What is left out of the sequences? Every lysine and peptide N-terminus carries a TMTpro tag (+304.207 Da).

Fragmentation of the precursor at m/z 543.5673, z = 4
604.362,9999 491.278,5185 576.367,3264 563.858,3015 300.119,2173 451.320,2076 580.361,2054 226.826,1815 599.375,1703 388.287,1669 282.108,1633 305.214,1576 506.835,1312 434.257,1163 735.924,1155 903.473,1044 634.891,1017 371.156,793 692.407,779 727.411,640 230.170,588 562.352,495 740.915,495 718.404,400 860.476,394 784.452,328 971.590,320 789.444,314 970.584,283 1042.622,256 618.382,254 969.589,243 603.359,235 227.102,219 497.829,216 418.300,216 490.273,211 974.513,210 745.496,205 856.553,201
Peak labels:
internal-PSD-H2O: 282.11
internal-PSD: 300.12
whole tag: 305.21
internal-PSDA: 371.16
b1: 434.26
y1: 451.32
b2: 491.28
y3-H2O++: 497.83
y3++: 506.84
y2-H2O: 562.35
y4++: 563.86
a3: 576.37
y2: 580.36
y5++: 599.38
b3: 604.36
y6++: 634.89
y7++: 692.41
y8-NH3++: 727.41
y8++: 735.92
y9++: 784.45
b6: 903.47
b7: 974.51
Ranked matches:
1) EGLPSDAANKEK: 99%
Modifications: only the fixed ones
Molecular formula: C76[13C]21H162N18[15N]6O30
Theoretical neutral mass: 2170.2415 Da
Cleavages seen: 11 of 11
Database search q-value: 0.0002
Organism: Bdellovibrio bacteriovorus
Neutral mass: 2170.240 Da
Residues whose order the peaks leave open: none

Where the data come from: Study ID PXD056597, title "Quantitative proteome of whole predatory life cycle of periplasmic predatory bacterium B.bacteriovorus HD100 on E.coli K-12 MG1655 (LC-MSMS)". Organism: Bdellovibrio bacteriovorus HD100. Recorded for this sample: strain: HD100 and K-12 MG1655; material: cell pellet; genotype: wild type; medium: Ca/HEPES buffer. The digestion used trypsin. The spectra were recorded on Orbitrap Fusion Lumos.